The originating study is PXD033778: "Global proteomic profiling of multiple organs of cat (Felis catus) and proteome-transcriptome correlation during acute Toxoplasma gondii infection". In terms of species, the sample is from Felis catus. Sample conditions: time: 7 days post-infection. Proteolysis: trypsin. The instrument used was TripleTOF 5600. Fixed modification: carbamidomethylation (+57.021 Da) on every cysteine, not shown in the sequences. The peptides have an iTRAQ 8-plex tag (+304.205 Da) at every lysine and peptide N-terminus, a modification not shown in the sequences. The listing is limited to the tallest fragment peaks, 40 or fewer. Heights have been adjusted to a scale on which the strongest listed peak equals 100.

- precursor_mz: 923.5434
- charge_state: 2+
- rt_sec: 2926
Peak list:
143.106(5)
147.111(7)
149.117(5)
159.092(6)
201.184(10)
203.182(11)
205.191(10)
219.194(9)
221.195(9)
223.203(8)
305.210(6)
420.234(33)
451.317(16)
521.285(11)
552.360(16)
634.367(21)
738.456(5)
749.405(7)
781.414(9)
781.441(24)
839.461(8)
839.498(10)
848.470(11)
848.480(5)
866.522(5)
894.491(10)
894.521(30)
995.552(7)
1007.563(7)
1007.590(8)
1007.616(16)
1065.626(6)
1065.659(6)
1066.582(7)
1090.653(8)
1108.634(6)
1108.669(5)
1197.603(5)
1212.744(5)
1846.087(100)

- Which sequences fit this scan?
  DTLFLITWTK [very strong, 99%]

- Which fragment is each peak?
  1846.087 -> p, 420.234 -> b1, 894.521 -> b5, 781.441 -> b4, 634.367 -> b3, 552.360 -> y2, 451.317 -> y1, 1007.616 -> b6, 521.285 -> b2, 839.498 -> y4, 1090.653 -> b7-H2O, 1065.659 -> y6, 305.210 -> whole tag, 159.092 -> imm W, 1212.744 -> y7, 866.522 -> a5, 1108.669 -> b7, 738.456 -> y3